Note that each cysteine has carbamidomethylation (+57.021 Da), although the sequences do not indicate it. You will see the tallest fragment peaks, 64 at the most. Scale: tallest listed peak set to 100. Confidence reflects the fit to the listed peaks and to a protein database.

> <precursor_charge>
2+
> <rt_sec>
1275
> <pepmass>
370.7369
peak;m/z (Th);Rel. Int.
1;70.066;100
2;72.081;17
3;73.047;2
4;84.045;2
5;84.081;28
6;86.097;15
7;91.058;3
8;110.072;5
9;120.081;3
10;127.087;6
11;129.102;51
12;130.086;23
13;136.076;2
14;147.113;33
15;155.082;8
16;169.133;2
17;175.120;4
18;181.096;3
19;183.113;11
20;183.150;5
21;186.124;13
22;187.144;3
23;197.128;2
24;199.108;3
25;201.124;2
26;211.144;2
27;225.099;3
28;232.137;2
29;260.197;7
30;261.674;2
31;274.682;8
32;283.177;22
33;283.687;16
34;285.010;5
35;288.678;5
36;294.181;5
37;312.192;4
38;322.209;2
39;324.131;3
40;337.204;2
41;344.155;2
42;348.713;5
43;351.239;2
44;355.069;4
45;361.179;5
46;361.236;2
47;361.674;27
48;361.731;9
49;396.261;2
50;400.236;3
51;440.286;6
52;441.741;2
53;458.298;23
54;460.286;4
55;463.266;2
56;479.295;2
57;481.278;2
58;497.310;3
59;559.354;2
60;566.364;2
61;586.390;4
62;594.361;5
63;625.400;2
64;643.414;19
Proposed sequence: PGKPTIK
Estimated probability: 95%
PTMs: none
Elemental formula: C34H61N9O9
Theoretical neutral mass: 739.4592 Da
Mass error: +0.0 ppm
Share of listed intensity explained: 71%
Backbone bonds with an ion: 5 of 6
Source protein: Myosin-binding protein C, fast-type (Mybpc2, Q5XKE0)
Taxon: Mus musculus
Precursor neutral mass: 739.459 Da
Cleavage: one end was not made by the enzyme
Order taken from the database: P4-T5
Fragment ions:
70.066 imm(P)
84.081 imm(K-NH3)
86.097 imm(L/I)
127.087 a2+
129.102 y1-H2O+
130.086 y1-NH3+
147.113 y1+
155.082 b2+
181.096 internal PT-H2O
186.124 internal GK
199.108 internal PT
232.137 b5-H2O++
260.197 y2+
283.177 b3+
288.678 b6-H2O++
294.181 internal PTI-H2O
312.192 internal PTI
322.209 y6++
361.731 prec-H2O++
440.286 y4-H2O+
458.298 y4+
463.266 b5-H2O+
481.278 b5+
566.364 a6+
586.390 y5+
594.361 b6+
625.400 y6-H2O+
643.414 y6+

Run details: Sample species: Mus musculus. Protease used: trypsin. These are HCD spectra acquired on Q Exactive HF.